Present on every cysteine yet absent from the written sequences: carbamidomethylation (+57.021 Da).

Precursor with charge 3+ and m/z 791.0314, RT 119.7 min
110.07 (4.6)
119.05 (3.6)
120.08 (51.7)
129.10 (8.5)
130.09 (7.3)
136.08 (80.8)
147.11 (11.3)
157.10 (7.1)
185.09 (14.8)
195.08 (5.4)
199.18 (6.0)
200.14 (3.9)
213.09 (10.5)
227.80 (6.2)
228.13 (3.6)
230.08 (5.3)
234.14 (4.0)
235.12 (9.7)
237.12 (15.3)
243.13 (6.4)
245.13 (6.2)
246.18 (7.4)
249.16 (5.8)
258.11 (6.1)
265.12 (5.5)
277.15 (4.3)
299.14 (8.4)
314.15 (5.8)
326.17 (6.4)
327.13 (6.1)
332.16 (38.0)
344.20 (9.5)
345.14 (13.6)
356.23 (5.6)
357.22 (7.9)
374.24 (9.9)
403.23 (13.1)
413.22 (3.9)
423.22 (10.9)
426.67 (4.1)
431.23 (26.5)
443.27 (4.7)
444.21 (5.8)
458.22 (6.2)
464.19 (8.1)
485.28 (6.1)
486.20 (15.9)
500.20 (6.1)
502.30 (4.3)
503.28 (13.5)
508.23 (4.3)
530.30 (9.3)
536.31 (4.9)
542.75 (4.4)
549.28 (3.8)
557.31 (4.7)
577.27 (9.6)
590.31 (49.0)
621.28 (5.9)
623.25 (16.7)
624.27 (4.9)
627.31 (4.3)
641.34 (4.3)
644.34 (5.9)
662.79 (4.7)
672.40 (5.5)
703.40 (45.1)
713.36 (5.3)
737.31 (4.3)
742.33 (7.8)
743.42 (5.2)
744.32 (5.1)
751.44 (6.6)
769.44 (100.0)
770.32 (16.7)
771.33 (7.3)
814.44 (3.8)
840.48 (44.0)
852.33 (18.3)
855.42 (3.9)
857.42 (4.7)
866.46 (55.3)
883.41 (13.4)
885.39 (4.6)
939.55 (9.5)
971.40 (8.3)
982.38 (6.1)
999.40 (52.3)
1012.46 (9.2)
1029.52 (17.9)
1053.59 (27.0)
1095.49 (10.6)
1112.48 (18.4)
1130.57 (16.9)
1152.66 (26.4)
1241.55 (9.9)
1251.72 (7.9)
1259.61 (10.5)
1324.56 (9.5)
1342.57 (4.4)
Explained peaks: 136.08 [imm(Y)]; 866.46 [y7]; 999.40 [b8]; 120.08 [imm(F)]; 590.31 [y5]; 703.40 [y6]; 1112.48 [b9]; 852.33 [b7]; 1029.52 [y8]; 1130.57 [y9]; 237.12 [internal TY-CO]; 345.14 [internal SEQ]; 503.28 [y4]; 147.11 [y1]; 1259.61 [y10]; 213.09 [internal DP]; 374.24 [y3]; 235.12 [internal PH]; 577.27 [b5]; 1324.56 [b11-H2O]; 129.10 [y1-H2O]; 299.14 [a3]; 971.40 [a8]; 464.19 [b4]; 357.22 [y3-NH3]; 246.18 [y2]; 130.09 [y1-NH3]; 243.13 [internal IE]; 458.22 [internal LSEQ]; 982.38 [b8-NH3]; 327.13 [b3]; 500.20 [b8++]; 258.11 [internal EQ]; 485.28 [y4-H2O]; 621.28 [b10++]; 249.16 [internal YL-CO]; 444.21 [internal SEQV]; 356.23 [y3-H2O]; 265.12 [internal TY]; 230.08 [b2]; 744.32 [b12-H2O++]; 662.79 [b11-H2O++]; 110.07 [imm(H)]; 1342.57 [b11]; 277.15 [internal YL]; 737.31 [b6]; 426.67 [b7++]; 200.14 [internal QV-CO]; 549.28 [a5]; 228.13 [internal QV]
Best match: NDPHLCDFIETYYLSEQVK
Estimated probability: 0.99
Modified residues: only the fixed ones
Monoisotopic mass: 2370.0838 Da
Precursor mass error: -4.8 ppm
Matched intensity: 54%
Backbone bonds with an ion: 17 of 18
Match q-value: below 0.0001
From protein: Ferritin heavy chain (Fth1, P09528)
Organism: Mus musculus
Stretches of unproven order: N1-D2
Apparently also in the isolation window: SPFVVNVAPPLDLSK (2+), giving 185.09 [b2]; 234.14 [y2]; 332.16 [b3]; 431.23 [b4]; 530.30 [b5]; 644.34 [b6]; 769.44 [y7]; 814.44 [b8]; 840.48 [y8]; 939.55 [y9]; 1053.59 [y10]; 1152.66 [y11]; 1251.72 [y12]

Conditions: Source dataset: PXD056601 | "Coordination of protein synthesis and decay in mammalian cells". The sample derives from Mus musculus. Digest: trypsin. The peptide ions were fragmented by HCD; the mass spectrometer was Orbitrap Exploris 480.